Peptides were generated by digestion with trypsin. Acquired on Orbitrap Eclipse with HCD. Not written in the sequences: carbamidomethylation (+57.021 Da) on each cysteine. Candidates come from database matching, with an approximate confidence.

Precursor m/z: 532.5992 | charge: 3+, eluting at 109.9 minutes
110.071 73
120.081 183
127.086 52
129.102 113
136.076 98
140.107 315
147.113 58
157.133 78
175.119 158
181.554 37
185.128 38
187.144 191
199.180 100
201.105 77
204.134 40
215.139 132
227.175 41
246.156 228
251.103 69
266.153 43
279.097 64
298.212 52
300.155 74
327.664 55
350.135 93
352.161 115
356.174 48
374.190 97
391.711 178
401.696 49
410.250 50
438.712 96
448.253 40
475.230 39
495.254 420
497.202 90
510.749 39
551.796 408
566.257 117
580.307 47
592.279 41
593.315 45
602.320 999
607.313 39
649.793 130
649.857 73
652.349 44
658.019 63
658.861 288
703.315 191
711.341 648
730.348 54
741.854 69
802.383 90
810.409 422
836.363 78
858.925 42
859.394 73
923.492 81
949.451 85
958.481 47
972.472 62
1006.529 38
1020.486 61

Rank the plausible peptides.
LK(prop)DYAFVHFEDR
Match probability: 0.90
Not ruled out: nothing close

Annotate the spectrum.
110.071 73 immonium H
120.081 183 immonium F
127.086 52 none
129.102 113 none
136.076 98 immonium Y
140.107 315 none
147.113 58 none
157.133 78 none
175.119 158 y1+
181.554 37 none
185.128 38 none
187.144 191 none
199.180 100 none
201.105 77 none
204.134 40 none
215.139 132 none
227.175 41 none
246.156 228 none
251.103 69 none
266.153 43 none
279.097 64 none
298.212 52 b2+
300.155 74 none
327.664 55 none
350.135 93 int. DYA
352.161 115 y5++
356.174 48 none
374.190 97 none
391.711 178 none
401.696 49 y6++
410.250 50 none
438.712 96 none
448.253 40 none
475.230 39 y7++
495.254 420 none
497.202 90 int. DYAF
510.749 39 y8++
551.796 408 none
566.257 117 y4+
580.307 47 none
592.279 41 y9++
593.315 45 none
602.320 999 none
607.313 39 none
649.793 130 y10++
649.857 73 none
652.349 44 none
658.019 63 none
658.861 288 none
703.315 191 y5+
711.341 648 b11++
730.348 54 none
741.854 69 y11++
802.383 90 y6+
810.409 422 none
836.363 78 none
858.925 42 none
859.394 73 none
923.492 81 none
949.451 85 y7+
958.481 47 none
972.472 62 none
1006.529 38 none
1020.486 61 y8+

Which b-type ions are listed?
b2 and b11.

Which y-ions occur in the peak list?
y1, y4, y5, y6, y7, y8, y9, y10 and y11.

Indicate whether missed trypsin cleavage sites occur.
Missed cleavages: none.

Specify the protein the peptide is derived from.
Heterogeneous nuclear ribonucleoprotein R (HNRNPR, O43390, Homo sapiens), residues 373 to 384.